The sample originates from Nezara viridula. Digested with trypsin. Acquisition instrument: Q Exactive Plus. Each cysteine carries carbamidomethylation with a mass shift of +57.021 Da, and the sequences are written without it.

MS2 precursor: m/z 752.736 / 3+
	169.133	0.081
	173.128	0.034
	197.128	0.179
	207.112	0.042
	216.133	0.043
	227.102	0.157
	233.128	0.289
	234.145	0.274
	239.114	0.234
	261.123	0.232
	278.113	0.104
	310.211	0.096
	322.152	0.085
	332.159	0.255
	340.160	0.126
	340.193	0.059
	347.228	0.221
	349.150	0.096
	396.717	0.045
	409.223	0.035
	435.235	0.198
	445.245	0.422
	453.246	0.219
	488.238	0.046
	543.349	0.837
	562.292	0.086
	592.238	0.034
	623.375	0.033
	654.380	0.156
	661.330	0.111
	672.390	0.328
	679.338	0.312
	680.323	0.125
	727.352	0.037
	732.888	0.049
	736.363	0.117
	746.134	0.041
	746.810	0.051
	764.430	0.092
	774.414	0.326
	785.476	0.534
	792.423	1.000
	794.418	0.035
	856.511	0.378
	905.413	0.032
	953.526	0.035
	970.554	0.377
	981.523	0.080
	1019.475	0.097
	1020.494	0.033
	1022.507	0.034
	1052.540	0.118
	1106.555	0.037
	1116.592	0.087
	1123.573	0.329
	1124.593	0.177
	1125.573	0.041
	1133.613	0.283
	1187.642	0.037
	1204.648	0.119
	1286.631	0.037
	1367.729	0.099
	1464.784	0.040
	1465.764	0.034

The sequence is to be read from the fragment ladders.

The uncharged mass of the precursor at m/z 752.736 (3+) is 2255.186 Da.

y ions: C-terminus first, starting mass water plus a proton (19.018):
y2 234.145: +215.127 = a mass that would fit K + S
y3 347.228: +113.083 = L/I
y5 543.349: +196.121 = a mass that would fit P + V
y6 672.390: +129.041 = E
y7 785.476: +113.086 = L/I
y8 856.511: +71.035 = A
y9 970.554: +114.043 = N
y10 1133.613: +163.059 = Y
y11 1204.648: +71.035 = A
y12 1367.729: +163.081 = Y
y13 1464.784: +97.055 = P
Step from the last y ion to MH+: 791.41 = unidentified residues

b ladder as read from the N-terminus, with a proton (1.007) as the base:
b2 239.114: +238.107 = a mass that would fit H + T
b3 340.160: +101.046 = T
b4 453.246: +113.086 = L/I
b6 679.338: +226.092 = a mass that would fit E + P
b7 792.423: +113.085 = L/I
b9 1052.540: +260.117 = a mass that would fit L/I + M(+15.99), or P + Y
b10 1123.573: +71.033 = A
b11 1286.631: +163.058 = Y

From these steps alone: (238.107 Da)TL(226.092 Da)LPYAYNALE(196.121 Da)L(215.127 Da). L is written for L/I.

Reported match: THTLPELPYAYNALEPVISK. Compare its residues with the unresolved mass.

238.107: TH, 238.107 by calculation
226.092: PE, 226.095 by calculation
196.121: PV, 196.121 by calculation
215.127: SK, 215.127 by calculation
The whole peptide comes to 2255.184 Da, against 2255.186 measured.

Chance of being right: 0.99
Marked peaks:
234.145,y2+
347.228,y3+
543.349,y5+
672.390,y6+
785.476,y7+
856.511,y8+
970.554,y9+
1133.613,y10+
1204.648,y11+
1367.729,y12+
1464.784,y13+
732.888,y13++
239.114,b2+
340.160,b3+
453.246,b4+
679.338,b6+
792.423,b7+
396.717,b7++
445.245,b8++
1052.540,b9+
1123.573,b10+
562.292,b10++
1286.631,b11+
736.363,b13++
216.133,y2-H2O+
654.380,y6-H2O+
953.526,y9-NH3+
1116.592,y10-NH3+
1187.642,y11-NH3+
322.152,b3-H2O+
435.235,b4-H2O+
661.330,b6-H2O+
774.414,b7-H2O+
727.352,b13-H2O++
764.430,a7+
169.133,internal-PV-CO
197.128,internal-PV
227.102,internal-PE
233.128,internal-PY-CO
261.123,internal-PY
278.113,internal-YN
310.211,internal-PVI
332.159,internal-PYA
349.150,internal-AYN